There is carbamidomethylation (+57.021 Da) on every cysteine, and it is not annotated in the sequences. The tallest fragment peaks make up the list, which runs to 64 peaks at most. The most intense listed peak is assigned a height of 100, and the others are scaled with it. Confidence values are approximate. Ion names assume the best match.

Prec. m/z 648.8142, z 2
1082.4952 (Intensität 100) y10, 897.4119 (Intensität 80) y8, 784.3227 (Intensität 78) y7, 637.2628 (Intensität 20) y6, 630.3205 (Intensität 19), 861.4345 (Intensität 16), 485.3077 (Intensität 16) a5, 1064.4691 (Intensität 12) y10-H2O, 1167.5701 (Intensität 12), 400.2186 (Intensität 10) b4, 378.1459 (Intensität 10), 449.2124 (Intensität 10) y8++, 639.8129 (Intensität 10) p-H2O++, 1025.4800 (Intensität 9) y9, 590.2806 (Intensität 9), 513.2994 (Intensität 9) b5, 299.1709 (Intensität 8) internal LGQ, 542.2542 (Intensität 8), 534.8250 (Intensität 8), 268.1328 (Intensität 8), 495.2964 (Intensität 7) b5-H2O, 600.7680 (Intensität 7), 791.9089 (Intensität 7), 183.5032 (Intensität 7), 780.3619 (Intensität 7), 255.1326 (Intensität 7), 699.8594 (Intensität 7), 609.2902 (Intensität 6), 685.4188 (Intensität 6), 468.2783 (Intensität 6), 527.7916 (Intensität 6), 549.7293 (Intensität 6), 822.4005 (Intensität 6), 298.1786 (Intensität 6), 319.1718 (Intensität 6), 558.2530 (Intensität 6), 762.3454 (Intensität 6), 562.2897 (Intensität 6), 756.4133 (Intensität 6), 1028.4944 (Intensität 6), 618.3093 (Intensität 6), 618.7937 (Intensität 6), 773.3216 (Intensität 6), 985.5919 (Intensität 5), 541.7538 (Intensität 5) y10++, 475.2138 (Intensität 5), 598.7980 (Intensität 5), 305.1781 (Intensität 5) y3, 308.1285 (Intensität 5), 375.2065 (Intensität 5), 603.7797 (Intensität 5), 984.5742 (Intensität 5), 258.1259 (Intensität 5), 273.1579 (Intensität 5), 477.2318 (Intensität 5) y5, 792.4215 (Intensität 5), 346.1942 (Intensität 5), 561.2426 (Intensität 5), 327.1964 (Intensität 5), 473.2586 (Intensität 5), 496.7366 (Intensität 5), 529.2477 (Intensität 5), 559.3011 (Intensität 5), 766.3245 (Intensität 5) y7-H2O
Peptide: TLGQLFCDGSAK
Conf.: very high
Modified residues: only the fixed ones | Mass error: -3.2 ppm | Cleavages seen: 7 of 11 | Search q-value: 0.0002 | Source protein: NAD(FAD)-utilizing dehydrogenase (CCNA_01545, A0A0H3C7P9) | Species: Caulobacter vibrioides | Measured neutral mass: 1295.614 Da

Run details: The sample comes from Caulobacter vibrioides NA1000. Experimental condition: strain: NA1000; medium: PYE. Proteins were proteolysed with trypsin. Acquired on timsTOF Pro.